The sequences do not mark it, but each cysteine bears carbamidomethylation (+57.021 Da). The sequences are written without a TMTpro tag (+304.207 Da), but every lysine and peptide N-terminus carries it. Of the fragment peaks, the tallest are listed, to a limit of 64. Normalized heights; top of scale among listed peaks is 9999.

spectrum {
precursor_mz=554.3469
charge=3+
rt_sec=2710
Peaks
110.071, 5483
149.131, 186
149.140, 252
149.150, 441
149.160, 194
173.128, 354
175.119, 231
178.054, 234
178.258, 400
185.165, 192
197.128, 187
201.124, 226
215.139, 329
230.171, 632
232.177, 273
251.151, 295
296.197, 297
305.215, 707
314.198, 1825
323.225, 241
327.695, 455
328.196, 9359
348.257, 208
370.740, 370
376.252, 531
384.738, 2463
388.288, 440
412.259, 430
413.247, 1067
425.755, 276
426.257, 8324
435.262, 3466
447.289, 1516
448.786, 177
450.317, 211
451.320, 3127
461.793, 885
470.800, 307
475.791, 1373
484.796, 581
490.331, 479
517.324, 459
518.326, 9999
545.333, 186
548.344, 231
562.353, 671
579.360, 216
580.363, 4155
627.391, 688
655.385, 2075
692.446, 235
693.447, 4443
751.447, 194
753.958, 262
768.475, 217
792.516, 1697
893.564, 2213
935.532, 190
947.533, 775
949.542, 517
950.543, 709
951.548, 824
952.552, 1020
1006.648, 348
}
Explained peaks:
451.320,y1
580.363,y2
693.447,y3
792.516,y4
893.564,y5
1006.648,y6
376.252,b1
447.289,b2
518.326,b3
655.385,b4
328.196,b4 2+
768.475,b5
384.738,b5 2+
435.262,b6 2+
484.796,b7 2+
562.353,y2-H2O
426.257,b6-H2O 2+
475.791,b7-H2O 2+
348.257,a1
490.331,a3
627.391,a4
548.344,precursor-H2O 3+
173.128,int(TV-CO)
197.128,int(LT-H2O)
201.124,int(TV)
215.139,int(LT)
251.151,int(HL)
110.071,imm. H
305.215,tag ion
Candidate: AAAHLTVIEK
Probability: 99%
Modified residues: only the fixed ones
Elemental formula: C63[13C]14H131N15[15N]4O20
Intensity explained: 81%
Bond coverage: 9 of 9
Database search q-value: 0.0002
Organism: Mus musculus
Stretches of unproven order: none

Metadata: The specimen is from Mus musculus. Conditions of this sample: material: heart. The digestion used trypsin. MS instrument: Orbitrap Fusion Lumos | fragmentation: HCD.